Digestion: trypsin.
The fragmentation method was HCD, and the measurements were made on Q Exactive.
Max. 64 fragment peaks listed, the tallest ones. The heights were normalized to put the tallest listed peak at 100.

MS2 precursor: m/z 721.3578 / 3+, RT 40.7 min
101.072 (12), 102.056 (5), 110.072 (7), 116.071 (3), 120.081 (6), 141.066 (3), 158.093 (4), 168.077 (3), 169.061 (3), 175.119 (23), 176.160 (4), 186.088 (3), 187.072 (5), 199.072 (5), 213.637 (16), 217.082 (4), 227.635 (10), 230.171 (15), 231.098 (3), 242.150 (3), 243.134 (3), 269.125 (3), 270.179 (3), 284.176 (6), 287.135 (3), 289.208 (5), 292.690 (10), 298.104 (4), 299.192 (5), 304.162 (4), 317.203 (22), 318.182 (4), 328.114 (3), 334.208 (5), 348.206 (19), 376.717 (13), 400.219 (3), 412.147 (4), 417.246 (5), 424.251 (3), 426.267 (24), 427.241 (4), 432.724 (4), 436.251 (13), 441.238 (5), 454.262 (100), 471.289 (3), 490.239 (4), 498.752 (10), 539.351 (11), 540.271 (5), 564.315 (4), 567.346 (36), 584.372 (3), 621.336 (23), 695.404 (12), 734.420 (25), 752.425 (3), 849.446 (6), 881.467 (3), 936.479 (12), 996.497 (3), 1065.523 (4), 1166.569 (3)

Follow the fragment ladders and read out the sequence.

From precursor m/z 721.3578 and charge 3+, the neutral mass comes to 2161.052 Da.

With water plus a proton (19.018) as the starting point, the y ladder from the C-terminus reads:
y1 175.119: +156.101 = R
y2 304.162: +129.043 = E
y3 417.246: +113.084 = L/I
y4 564.315: +147.069 = F
y5 621.336: +57.021 = G
y6 734.420: +113.084 = L/I
y7 849.446: +115.026 = D
y8 936.479: +87.033 = S
y9 1065.523: +129.044 = E
y10 1166.569: +101.046 = T
Remainder from the last y ion to MH+: 995.49 = an unassigned stretch

The b series is read from the N-terminus and starts from a proton (1.007):
b1 317.203: +316.196 = S with the terminal +229.16
b2 454.262: +137.059 = H
b3 567.346: +113.084 = L/I
b4 695.404: +128.058 = Q
b5 752.425: +57.021 = G
b6 881.467: +129.042 = E
b7 996.497: +115.030 = D

The peptide assignment is [TMT6plex]-SHLQGEDTESDLGFLER, for which the calculated mass is 2161.049 Da. The mass differences alone cannot distinguish L from I.

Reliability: 99%
Ions assigned: 101.072 is imm. Q, 102.056 is imm. E, 110.072 is imm. H, 120.081 is imm. F, 158.093 is y1-NH3, 169.061 is int GE-H2O, 175.119 is y1, 186.088 is int QG, 187.072 is int GE, 199.072 is int DT-H2O, 217.082 is int DT, 227.635 is b2++, 230.171 is whole tag, 231.098 is int TE, 242.150 is int LQ, 243.134 is int LE, 284.176 is b3++, 287.135 is y2-NH3, 289.208 is a1, 304.162 is y2, 317.203 is b1, 318.182 is int LGF, 348.206 is b4++, 376.717 is b5++, 400.219 is y3-NH3, 417.246 is y3, 426.267 is a2, 432.724 is b6-NH3++, 436.251 is b2-H2O, 441.238 is b6++, 454.262 is b2, 490.239 is b7-NH3++, 498.752 is b7++, 539.351 is a3, 540.271 is b8-H2O++, 564.315 is y4, 567.346 is b3, 621.336 is y5, 695.404 is b4, 734.420 is y6, 752.425 is b5, 849.446 is y7, 881.467 is b6, 936.479 is y8, 996.497 is b7, 1065.523 is y9, 1166.569 is y10